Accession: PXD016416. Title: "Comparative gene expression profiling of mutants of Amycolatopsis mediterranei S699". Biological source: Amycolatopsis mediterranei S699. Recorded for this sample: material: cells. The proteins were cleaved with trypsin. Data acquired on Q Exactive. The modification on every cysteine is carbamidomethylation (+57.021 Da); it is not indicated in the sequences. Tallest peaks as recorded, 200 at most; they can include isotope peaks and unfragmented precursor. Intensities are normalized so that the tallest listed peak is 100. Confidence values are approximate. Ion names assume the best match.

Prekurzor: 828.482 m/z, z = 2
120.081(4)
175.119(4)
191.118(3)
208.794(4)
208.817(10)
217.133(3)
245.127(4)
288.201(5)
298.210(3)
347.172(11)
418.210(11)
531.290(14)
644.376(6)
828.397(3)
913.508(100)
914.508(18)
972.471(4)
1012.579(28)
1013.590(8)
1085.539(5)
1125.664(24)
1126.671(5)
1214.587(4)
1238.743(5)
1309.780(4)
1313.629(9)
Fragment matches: 120.081 (immonium F), 175.119 (y1), 191.118 (a2), 298.210 (int ALL), 347.172 (b3), 418.210 (b4), 531.290 (b5), 644.376 (b6), 913.508 (y8), 914.508 (y8 isotope), 1012.579 (y9), 1013.590 (y9 isotope), 1125.664 (y10), 1126.671 (y10 isotope), 1238.743 (y11), 1309.780 (y12)
Assignment: AFQALLVPGLLQTER
P(correct): 90%
Mods: none
Formula: C76H126N20O21
Matched intensity: 83%
Bonds covered: 6 of 14
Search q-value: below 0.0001
Taxon: Amycolatopsis mediterranei